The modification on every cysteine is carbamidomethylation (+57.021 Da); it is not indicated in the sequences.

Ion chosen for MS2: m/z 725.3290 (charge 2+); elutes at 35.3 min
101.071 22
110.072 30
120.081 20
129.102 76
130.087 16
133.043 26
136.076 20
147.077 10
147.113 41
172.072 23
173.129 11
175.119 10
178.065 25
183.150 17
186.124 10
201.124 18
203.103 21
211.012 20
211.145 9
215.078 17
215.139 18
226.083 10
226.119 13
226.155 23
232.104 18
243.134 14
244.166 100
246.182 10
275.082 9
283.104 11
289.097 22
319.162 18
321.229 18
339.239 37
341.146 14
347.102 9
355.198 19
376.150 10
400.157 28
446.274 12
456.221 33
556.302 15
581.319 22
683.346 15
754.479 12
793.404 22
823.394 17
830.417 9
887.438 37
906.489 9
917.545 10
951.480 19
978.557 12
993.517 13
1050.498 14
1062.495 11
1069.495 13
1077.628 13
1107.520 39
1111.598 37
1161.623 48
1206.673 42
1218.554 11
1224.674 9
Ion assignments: 147.113 is y1 +K, 319.162 is y3 +GD, 456.221 is y4 +H, 683.346 is y6 +NL, 830.417 is y7 +F, 887.438 is y8 +G, 1050.498 is y9 +Y, 1107.520 is y10 +G, 215.078 is b2 +(+43.01)-GN, 400.157 is b4 +QG, 129.102 is y1-H2O, 130.087 is y1-NH3, 1218.554 is y11-NH3, 101.071 is imm Q, 110.072 is imm H, 120.081 is imm F, 136.076 is imm Y
Sequence: (+43.01)-GNQGYGFNLHGDK
Confidence: good, 85%
Competing matches: other (speculative, 15%)
Modifications: carbamylation on the N-terminus; Monoisotopic mass: 1448.6433 Da; Mass error: +0.1 ppm; Explained intensity: 33%; Bond coverage: 9 of 12; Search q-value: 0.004; Source protein: Na(+)/H(+) exchange regulatory cofactor NHE-RF1-like (LOC116300885, A0A6P8IG82); Position in protein: 18-30; Observed mass: 1448.643 Da; Order taken from the database: G1-N2, N8-L9, G11-D12

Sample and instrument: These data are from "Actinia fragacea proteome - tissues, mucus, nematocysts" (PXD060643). The material is from Actinia fragacea. Conditions of this sample: extract: SDT buffer protein extract, trypsin digest. The protease here was trypsin. Mass spectrometer: Q Exactive HF. Fragmentation method: HCD.